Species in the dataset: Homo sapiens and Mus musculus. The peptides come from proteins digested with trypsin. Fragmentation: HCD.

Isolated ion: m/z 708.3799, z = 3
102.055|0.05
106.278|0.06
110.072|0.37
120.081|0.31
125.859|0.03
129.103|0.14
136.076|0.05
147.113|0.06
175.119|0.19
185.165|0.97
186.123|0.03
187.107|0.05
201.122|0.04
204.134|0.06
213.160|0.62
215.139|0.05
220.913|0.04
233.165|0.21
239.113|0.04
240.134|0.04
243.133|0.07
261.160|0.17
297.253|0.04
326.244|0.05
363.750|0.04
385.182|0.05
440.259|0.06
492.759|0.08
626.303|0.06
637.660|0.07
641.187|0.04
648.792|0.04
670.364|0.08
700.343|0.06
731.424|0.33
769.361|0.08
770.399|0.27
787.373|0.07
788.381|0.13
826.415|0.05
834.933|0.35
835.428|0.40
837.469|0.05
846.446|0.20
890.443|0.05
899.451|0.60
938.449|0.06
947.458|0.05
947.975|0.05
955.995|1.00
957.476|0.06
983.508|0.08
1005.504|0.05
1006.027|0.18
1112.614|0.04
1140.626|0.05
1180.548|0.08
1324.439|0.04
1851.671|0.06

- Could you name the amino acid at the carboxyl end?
  The residue is arginine (R).

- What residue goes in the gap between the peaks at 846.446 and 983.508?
  Between the peaks lies a gap of 137.062, matching histidine (H), for which the residue mass is 137.059.

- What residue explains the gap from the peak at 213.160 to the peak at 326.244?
  The gap equals 113.084 and corresponds to leucine or isoleucine (L/I), which has a residue mass of 113.084.

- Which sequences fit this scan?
  * LVIEEAERSIHDALC(+57.02)VIR (confidence 0.99)

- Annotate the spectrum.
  [(175.119, "y1"), (731.424, "y6"), (846.446, "y7"), (983.508, "y8"), (670.364, "y11++"), (770.399, "y13++"), (834.933, "y14++"), (899.451, "y15++"), (955.995, "y16++"), (637.660, "y16+++"), (213.160, "b2"), (326.244, "b3"), (1140.626, "b10"), (826.415, "y14-NH3++"), (890.443, "y15-H2O++"), (185.165, "a2"), (201.122, "internal-SI"), (215.139, "internal-IE-CO"), (243.133, "internal-IE"), (102.055, "immonium E"), (110.072, "immonium H"), (835.428, "y14++ isotope")]